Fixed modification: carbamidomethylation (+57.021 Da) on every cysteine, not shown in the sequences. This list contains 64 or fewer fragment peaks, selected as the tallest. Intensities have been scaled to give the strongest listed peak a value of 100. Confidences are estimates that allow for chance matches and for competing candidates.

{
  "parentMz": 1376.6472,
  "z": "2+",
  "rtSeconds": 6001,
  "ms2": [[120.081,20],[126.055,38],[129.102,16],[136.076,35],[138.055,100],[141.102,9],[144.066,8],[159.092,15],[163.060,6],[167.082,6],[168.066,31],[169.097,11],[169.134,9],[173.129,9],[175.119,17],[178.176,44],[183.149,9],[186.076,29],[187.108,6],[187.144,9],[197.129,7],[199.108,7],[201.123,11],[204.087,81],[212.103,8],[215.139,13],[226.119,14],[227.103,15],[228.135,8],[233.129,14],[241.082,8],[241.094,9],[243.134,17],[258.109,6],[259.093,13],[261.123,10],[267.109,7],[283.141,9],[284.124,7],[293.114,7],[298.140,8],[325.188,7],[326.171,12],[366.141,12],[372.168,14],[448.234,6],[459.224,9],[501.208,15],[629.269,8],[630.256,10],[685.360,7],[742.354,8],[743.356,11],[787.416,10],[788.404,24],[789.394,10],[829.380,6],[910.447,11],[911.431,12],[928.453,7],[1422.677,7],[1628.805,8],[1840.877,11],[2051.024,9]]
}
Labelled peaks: 788.40 y7; 372.17 b3; 501.21 b4; 629.27 b5; 742.35 b6; 829.38 b7; 928.45 b8; 129.10 y1-H2O; 910.45 b8-H2O; 911.43 b8-NH3; 120.08 F immonium; 136.08 Y immonium; 743.36 b6 iso1
Best hit: AYHEQLSVAEITNACFEPAN[Deamidated]QMVK at M+1
Estimated confidence: 0.45
Other possibilities: AYHEQLSVAEITN[Deamidated]ACFEPANQMVK at M+1 (0.20); AYHEQLSVAEITN[Deamidated]ACFEPANQ[Deamidated]MVK (0.05)

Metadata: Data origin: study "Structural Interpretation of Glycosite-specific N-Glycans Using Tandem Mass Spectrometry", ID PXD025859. The sample: organism: Mus musculus; material: brain; treatment: sialidase. Protease: trypsin. Spectra from Orbitrap Fusion Lumos, fragmentation method HCD.